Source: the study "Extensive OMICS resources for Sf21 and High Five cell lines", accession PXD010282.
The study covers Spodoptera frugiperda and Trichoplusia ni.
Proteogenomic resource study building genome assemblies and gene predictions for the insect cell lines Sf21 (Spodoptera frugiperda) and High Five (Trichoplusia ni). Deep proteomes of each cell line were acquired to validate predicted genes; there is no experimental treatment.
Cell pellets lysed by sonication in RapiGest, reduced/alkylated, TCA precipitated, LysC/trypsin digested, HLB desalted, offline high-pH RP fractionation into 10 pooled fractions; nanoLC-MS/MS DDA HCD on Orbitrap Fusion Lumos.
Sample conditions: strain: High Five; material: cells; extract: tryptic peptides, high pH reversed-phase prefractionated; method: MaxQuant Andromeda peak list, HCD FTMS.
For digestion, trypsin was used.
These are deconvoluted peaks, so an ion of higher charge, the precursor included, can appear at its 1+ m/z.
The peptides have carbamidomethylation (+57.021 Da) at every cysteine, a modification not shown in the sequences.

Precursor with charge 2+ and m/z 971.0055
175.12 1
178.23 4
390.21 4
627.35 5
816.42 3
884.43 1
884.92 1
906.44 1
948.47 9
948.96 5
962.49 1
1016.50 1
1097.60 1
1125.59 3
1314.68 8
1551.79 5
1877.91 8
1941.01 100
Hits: {"LRELDAQVAEPITDSQR": "90%"}
Chemical formula: C81H137N25O30
Calculated monoisotopic mass: 1939.9963 Da
Mass error: +0.1 ppm
Explained intensity: 82%
Bonds covered: 5 of 16
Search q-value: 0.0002
Protein: Synaptosomal-associated protein 29 (LOC113503064, A0A7E5WKM0)
Position in protein: 187-203
Protein's organism: Trichoplusia ni
Precursor neutral mass: 1939.996 Da
Order not shown by the fragments: L1-D5, A6-V8, A9-E10, P11-D14, S15-Q16
Peak annotations:
mz,ion
175.12,y1
390.21,y3
816.42,y7
1016.50,y9
1314.68,y12
627.35,b5
1125.59,b10
1551.79,b14
1097.60,a10
962.49,prec-NH3²⁺
1941.01,prec